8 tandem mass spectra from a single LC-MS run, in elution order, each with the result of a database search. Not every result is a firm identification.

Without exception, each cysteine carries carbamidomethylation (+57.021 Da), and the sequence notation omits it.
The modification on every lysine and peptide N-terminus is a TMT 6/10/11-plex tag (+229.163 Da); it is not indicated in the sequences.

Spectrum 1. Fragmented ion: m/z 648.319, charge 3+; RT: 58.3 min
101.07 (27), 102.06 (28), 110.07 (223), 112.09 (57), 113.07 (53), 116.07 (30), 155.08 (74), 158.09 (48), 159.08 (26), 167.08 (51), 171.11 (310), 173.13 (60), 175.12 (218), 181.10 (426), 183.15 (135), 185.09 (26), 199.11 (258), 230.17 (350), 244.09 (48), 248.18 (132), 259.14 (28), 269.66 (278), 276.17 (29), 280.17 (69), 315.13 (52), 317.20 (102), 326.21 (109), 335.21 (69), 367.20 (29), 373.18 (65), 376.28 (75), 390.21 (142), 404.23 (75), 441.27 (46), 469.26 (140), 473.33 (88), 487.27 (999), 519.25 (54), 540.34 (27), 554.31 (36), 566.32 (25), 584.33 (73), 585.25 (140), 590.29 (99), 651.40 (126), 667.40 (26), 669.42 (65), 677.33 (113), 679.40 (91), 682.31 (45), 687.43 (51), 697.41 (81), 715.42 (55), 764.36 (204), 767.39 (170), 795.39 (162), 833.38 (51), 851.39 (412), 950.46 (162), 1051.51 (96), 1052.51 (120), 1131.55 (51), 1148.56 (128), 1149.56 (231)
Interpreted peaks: E immonium = 102.06, R-NH3 immonium = 112.09, y1-NH3+ = 158.09, internal-SA = 159.08, internal-PT-CO = 171.11, y1+ = 175.12, internal-PT-H2O = 181.10, internal-PT = 199.11, whole tag = 230.17, internal-EN = 244.09, y2-NH3+ = 259.14, y2+ = 276.17, internal-AEN = 315.13, b1+ = 317.20, y3-NH3+ = 373.18, y3+ = 390.21, b2+ = 404.23, b3-H3PO4+ = 487.27, y4+ = 519.25, b4-H3PO4+ = 584.33, b3+ = 585.25, y5+ = 590.29, y6+ = 677.33, b4+ = 682.31, b5-H3PO4+ = 697.41, y7+ = 764.36, a5+ = 767.39, b5+ = 795.39, y8-H2O+ = 833.38, y8+ = 851.39, y9+ = 950.46, y10+ = 1051.51, y10+ isotope = 1052.51, y11+ = 1148.56
Hits:
* SST(+79.97)PLPTVSSSAENTR: 95%
PTMs: phosphorylation on T3; Monoisotopic mass: 1941.9248 Da; Backbone bonds with an ion: 15 of 15

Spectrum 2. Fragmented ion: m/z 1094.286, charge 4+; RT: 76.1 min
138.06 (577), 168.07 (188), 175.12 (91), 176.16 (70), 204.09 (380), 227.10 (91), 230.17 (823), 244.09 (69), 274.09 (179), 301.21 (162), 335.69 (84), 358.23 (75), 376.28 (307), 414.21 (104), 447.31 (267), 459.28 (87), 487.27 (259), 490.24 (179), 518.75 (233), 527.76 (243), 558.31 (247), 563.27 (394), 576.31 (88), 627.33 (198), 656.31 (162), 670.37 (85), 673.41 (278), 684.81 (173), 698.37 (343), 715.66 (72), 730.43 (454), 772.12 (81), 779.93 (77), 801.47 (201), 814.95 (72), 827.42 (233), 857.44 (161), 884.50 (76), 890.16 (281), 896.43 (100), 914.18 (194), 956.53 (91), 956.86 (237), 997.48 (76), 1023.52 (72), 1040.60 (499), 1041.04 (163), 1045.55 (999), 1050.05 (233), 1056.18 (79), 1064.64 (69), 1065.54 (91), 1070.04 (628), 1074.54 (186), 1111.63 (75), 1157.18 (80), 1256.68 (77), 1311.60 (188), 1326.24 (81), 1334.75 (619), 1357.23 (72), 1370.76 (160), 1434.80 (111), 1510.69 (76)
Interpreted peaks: whole tag = 230.17, internal-ADG = 244.09, b1+ = 301.21, b2+ = 358.23, y1+ = 376.28, y2+ = 447.31, a3+ = 459.28, b3+ = 487.27, b4+ = 558.31, b5-H3PO4+ = 627.33, y4+ = 673.41, b6-H3PO4+ = 698.37, y5+ = 730.43, y6+ = 801.47, b7-H3PO4+ = 827.42, y20+++ = 890.16, y23+++ = 956.53, y23+++ isotope = 956.86, y9+ = 1040.60, y10+ = 1111.63, y17++ = 1157.18, y20-NH3++ = 1326.24, y20++ = 1334.75
Hits:
* AGEAS(+79.97)AES(+79.97)TGAADGAAPEEGEAKKTEAPAAAGPEAK: 50%
* AGEAS(+79.97)AEST(+79.97)GAADGAAPEEGEAKKTEAPAAAGPEAK: 40%

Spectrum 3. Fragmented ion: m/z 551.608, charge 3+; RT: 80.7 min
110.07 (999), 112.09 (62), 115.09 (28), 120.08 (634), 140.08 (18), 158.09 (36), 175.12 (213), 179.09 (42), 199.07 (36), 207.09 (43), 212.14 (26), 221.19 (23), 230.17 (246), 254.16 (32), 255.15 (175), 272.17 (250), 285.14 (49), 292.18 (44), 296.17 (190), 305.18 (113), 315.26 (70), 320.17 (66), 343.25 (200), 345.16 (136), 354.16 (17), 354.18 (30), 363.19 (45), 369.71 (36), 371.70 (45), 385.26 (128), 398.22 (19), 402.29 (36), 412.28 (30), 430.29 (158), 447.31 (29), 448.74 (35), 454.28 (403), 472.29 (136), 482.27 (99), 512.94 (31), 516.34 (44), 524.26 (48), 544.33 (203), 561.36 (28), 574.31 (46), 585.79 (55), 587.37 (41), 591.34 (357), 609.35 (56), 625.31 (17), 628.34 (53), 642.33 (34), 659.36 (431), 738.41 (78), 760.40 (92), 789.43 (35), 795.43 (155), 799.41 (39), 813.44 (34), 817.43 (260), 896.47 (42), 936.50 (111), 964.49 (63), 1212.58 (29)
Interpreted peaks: H immonium = 110.07, R-NH3 immonium = 112.09, F immonium = 120.08, y1-NH3+ = 158.09, y1+ = 175.12, whole tag = 230.17, y2-H2O+ = 254.16, y2-NH3+ = 255.15, y2+ = 272.17, internal-FH = 285.14, y5-H3PO4++ = 296.17, a1+ = 315.26, b1+ = 343.25, y5++ = 345.16, y6-H3PO4++ = 369.71, y3+ = 385.26, y7-H3PO4++ = 398.22, a2+ = 402.29, b2-H2O+ = 412.28, b2+ = 430.29, y8-H3PO4++ = 448.74, y4-H3PO4+ = 454.28, a3+ = 516.34, b3+ = 544.33, b9-H3PO4++ = 585.79, y5-H3PO4+ = 591.34, b4-NH3+ = 642.33, b4+ = 659.36, y6-H3PO4+ = 738.41, b5+ = 760.40, a6+ = 789.43, y7-H3PO4+ = 795.43, b6-H2O+ = 799.41, b6+ = 817.43, y8-H3PO4+ = 896.47, a7+ = 936.50, b7+ = 964.49, y11-H3PO4+ = 1212.58
Hits:
* LSNDTGFHS(+79.97)LPR: 99%
PTMs: phosphorylation on S9; Monoisotopic mass: 1651.7922 Da; Backbone bonds with an ion: 10 of 11

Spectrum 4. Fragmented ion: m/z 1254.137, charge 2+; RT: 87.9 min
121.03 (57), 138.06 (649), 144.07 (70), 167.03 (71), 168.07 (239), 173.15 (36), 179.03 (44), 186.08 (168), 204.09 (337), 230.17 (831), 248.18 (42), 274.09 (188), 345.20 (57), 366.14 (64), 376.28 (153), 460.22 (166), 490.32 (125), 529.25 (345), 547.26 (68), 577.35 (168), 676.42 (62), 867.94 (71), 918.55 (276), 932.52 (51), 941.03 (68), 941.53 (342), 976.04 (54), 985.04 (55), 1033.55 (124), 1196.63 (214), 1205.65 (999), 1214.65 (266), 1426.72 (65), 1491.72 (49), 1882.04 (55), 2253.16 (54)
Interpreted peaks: whole tag = 230.17, b1+ = 345.20, y1+ = 376.28, b2+ = 460.22, y2+ = 490.32, b3-H3PO4+ = 529.25, y3+ = 577.35, y4+ = 676.42, y6+ = 918.55, y12-NH3++ = 932.52, y12++ = 941.03, y10+ = 1426.72, b9-H3PO4+ = 1491.72
Hits:
* DDS(+79.97)PKEYTDLEVSNK: 98%
PTMs: phosphorylation on S3; Monoisotopic mass: 2506.2449 Da; Backbone bonds with an ion: 9 of 14

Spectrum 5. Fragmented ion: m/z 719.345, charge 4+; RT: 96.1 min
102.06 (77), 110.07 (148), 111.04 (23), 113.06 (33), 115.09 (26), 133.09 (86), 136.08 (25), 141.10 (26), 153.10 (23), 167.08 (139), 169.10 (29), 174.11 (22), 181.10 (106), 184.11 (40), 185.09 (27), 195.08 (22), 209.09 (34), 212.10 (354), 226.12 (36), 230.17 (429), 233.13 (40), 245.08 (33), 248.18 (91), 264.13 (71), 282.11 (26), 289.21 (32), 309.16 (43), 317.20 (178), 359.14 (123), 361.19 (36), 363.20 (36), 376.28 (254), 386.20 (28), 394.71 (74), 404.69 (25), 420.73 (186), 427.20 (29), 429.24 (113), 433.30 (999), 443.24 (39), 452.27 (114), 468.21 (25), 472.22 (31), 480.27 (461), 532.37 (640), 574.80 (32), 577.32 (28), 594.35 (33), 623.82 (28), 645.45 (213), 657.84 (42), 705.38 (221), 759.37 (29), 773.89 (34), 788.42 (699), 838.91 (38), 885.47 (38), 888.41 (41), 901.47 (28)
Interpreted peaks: E immonium = 102.06, Y immonium = 136.08, internal-PS-H2O = 167.08, internal-PN-CO = 184.11, internal-PS = 185.09, internal-PN = 212.10, internal-PQ = 226.12, whole tag = 230.17, internal-DE = 245.08, a1+ = 289.21, b1+ = 317.20, internal-PNM(+15.99) = 359.14, y1+ = 376.28, y2+ = 433.30, a2+ = 452.27, internal-PNM(+15.99)L = 472.22, b2+ = 480.27, y3+ = 532.37, b3+ = 577.32, y4+ = 645.45, b4+ = 705.38, b5-H3PO4+ = 788.42, b6-H3PO4+ = 885.47
Hits:
* SYPQT(+79.97)PPPS(+79.97)PSVDEPNM(+15.99)LVGK: 80%
* SYPQT(+79.97)PPPSPS(+79.97)VDEPNM(+15.99)LVGK: 20%

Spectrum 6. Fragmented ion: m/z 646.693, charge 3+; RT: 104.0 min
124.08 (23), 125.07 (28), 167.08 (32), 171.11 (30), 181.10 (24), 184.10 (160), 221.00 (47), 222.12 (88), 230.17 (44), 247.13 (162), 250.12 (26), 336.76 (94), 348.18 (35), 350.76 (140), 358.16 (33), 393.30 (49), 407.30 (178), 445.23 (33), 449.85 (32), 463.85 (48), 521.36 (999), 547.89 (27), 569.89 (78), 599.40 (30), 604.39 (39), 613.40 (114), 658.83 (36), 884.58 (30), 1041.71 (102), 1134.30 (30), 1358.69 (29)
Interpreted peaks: whole tag = 230.17, b5++ = 521.36, b3+ = 613.40, b5+ = 1041.71
Hits:
* QRVKAS(+79.97)M(+15.99)AHISR: 25%
* QRVKASM(+15.99)AHIS(+79.97)R: 25%
* something else: 50%

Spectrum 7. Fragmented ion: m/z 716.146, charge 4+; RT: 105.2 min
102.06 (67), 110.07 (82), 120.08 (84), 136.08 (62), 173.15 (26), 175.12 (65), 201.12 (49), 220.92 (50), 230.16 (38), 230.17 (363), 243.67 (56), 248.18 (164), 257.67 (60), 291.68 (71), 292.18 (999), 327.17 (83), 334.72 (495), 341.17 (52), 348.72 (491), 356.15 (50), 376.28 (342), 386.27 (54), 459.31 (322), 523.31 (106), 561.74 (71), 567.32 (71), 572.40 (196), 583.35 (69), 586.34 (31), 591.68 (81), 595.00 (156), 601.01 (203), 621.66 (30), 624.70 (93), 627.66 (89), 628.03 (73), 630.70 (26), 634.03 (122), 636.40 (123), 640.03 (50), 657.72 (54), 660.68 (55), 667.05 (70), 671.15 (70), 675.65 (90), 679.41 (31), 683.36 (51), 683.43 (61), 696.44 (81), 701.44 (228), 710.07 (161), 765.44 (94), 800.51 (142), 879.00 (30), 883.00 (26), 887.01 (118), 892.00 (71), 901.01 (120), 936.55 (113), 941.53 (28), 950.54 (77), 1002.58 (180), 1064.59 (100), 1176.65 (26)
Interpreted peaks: E immonium = 102.06, F immonium = 120.08, whole tag = 230.17, b2++ = 257.67, b3-H3PO4++ = 292.18, b3++ = 341.17, b4-H3PO4++ = 348.72, internal-PEE = 356.15, y1+ = 376.28, b1+ = 386.27, y2-CH4SO+ = 459.31, y2+ = 523.31, y8-H2O++ = 567.32, y3-CH4SO+ = 572.40, b3-H3PO4+ = 583.35, y3+ = 636.40, b4-H3PO4+ = 696.44, y4-CH4SO+ = 701.44, y4+ = 765.44, y5-CH4SO+ = 800.51, b12-H3PO4++ = 901.01, b13-H3PO4++ = 950.54, b15-H3PO4++ = 1064.59
Hits:
* RQS(+79.97)IPEEFKGSTVVELM(+15.99)K: 99%
PTMs: phosphorylation on S3 and oxidation on M17; Monoisotopic mass: 2860.5378 Da; Backbone bonds with an ion: 7 of 17

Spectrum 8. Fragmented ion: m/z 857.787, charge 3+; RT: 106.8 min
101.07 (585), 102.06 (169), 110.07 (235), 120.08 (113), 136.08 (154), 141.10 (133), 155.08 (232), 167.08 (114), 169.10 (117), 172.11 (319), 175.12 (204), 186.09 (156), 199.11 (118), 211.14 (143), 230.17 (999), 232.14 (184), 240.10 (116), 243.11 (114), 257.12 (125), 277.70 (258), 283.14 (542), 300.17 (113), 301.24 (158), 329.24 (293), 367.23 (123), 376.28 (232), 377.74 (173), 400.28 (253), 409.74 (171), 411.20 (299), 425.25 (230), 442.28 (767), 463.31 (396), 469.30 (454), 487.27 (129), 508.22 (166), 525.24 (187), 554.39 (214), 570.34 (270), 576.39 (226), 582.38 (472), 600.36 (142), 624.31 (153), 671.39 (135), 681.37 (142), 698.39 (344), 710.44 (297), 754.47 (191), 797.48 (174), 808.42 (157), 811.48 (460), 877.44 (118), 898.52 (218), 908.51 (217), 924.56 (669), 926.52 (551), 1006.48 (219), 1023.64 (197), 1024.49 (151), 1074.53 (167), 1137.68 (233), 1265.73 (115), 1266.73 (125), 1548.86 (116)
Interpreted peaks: Q immonium = 101.07, E immonium = 102.06, internal-PG = 155.08, y1+ = 175.12, internal-GQ = 186.09, internal-PL = 211.14, whole tag = 230.17, y2+ = 232.14, internal-QN = 243.11, internal-QQ = 257.12, internal-PGQ = 283.14, a1+ = 301.24, b1+ = 329.24, b2+ = 400.28, internal-PGQQ = 411.20, y4-NH3+ = 425.25, y4+ = 442.28, b3-H3PO4+ = 469.30, internal-PGQQN = 525.24, y5+ = 570.34, b4-H3PO4+ = 582.38, internal-PGQQNV = 624.31, y6-NH3+ = 681.37, y6+ = 698.39, b5-H3PO4+ = 710.44, b6-H3PO4+ = 797.48, b5+ = 808.42, y7+ = 811.48, b6-H2O+ = 877.44, y8+ = 924.56, b7-H3PO4+ = 926.52, b7-H2O+ = 1006.48, y9+ = 1023.64, b7+ = 1024.49, y10+ = 1137.68, y11+ = 1265.73, y11+ isotope = 1266.73
Hits:
* VAS(+79.97)IQSEPGQQNVLLQQPLGR: 99%
PTMs: phosphorylation on S3; Monoisotopic mass: 2570.3421 Da; Backbone bonds with an ion: 14 of 20

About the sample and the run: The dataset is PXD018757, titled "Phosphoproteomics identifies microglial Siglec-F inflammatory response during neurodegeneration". Taxonomy: Mus musculus. Conditions of this sample: method: TMT labelled, phosphopeptide enrichment, LC-MS/MS. The proteins were cleaved with trypsin. Which fragmentation method? HCD.